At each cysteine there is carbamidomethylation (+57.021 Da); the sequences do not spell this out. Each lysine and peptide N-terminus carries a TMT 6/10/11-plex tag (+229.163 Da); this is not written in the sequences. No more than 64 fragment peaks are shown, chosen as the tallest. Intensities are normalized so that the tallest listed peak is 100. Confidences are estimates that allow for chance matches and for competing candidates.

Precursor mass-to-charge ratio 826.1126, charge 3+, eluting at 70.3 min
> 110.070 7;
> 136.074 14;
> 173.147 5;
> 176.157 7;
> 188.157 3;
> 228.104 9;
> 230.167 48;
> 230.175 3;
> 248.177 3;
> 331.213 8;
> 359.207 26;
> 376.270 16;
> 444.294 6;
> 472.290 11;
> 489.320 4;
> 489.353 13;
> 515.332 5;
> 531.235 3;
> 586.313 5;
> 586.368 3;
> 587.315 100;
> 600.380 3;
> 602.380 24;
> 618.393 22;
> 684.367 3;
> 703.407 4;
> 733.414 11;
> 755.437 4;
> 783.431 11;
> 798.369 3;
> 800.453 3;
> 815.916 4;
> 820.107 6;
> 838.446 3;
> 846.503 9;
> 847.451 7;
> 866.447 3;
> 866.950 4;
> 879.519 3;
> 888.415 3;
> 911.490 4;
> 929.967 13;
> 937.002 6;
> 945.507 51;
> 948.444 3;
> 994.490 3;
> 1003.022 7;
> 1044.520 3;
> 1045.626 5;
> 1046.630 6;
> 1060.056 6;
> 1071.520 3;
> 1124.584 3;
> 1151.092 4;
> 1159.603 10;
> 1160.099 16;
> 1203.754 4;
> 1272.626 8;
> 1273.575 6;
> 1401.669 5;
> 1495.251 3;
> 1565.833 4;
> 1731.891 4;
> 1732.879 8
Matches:
* EIDPVQCSDKLDELK [confident]
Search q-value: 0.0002
Source protein: Centrosomal protein of 126 kDa (Cep126, Q0VBV7)
Observed mass: 2475.316 Da
Assigned peaks:
m/z 230.167: whole tag
m/z 331.213: a1+
m/z 359.207: b1+
m/z 376.270: y1+
m/z 444.294: a2+
m/z 472.290: b2+
m/z 489.353: y2+
m/z 586.368: internal DKL
m/z 587.315: b3+
m/z 600.380: y3-H2O+
m/z 602.380: y6++
m/z 618.393: y3+
m/z 684.367: b4+
m/z 703.407: y8++
m/z 733.414: y4+
m/z 755.437: a5+
m/z 783.431: b5+
m/z 815.916: b10++
m/z 820.107: parent-H2O+++
m/z 838.446: y10-H2O++
m/z 846.503: y5+
m/z 847.451: y10++
m/z 911.490: b6+
m/z 929.967: b12++
m/z 937.002: y12-NH3++
m/z 945.507: y12++
m/z 994.490: b13++
m/z 1003.022: y13++
m/z 1071.520: b7+
m/z 1203.754: y6+
m/z 1273.575: b9+
m/z 1565.833: y9+

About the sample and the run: The material is from Mus musculus. Proteolytic enzyme: trypsin. Acquisition: HCD on Orbitrap Exploris 240.